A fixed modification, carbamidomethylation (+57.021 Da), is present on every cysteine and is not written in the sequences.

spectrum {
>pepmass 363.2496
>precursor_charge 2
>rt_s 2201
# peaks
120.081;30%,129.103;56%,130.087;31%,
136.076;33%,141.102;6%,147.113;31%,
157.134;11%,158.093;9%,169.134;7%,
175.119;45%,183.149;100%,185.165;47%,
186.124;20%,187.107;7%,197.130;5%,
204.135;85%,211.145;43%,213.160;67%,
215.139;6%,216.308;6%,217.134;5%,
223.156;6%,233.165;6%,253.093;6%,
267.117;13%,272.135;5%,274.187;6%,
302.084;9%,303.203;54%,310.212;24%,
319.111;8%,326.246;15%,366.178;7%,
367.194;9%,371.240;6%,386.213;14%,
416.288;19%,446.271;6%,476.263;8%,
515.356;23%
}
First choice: PIVLVGK, 80%; other, 20%
Neutral mass: 724.485 Da
Fragment ions: 129.10 -> y(1)-H2O | 130.09 -> y(1)-NH3 | 147.11 -> y(1) | 183.15 -> a(2) | 185.17 -> IV-CO internal | 186.12 -> y(2)-H2O | 187.11 -> y(2)-NH3 | 204.14 -> y(2) | 211.15 -> b(2) | 213.16 -> IV internal | 303.20 -> y(3) | 310.21 -> b(3) | 326.25 -> IVL internal | 416.29 -> y(4) | 515.36 -> y(5)

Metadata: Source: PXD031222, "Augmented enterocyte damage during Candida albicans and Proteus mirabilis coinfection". Organisms in this study: Candida albicans and Proteus mirabilis HI4320. Conditions of this sample: strain: HI4320; medium: KBM cell culture medium; treatment: none (unconditioned medium); time: 5 h. Protein cleavage by trypsin. MS used: Q Exactive HF.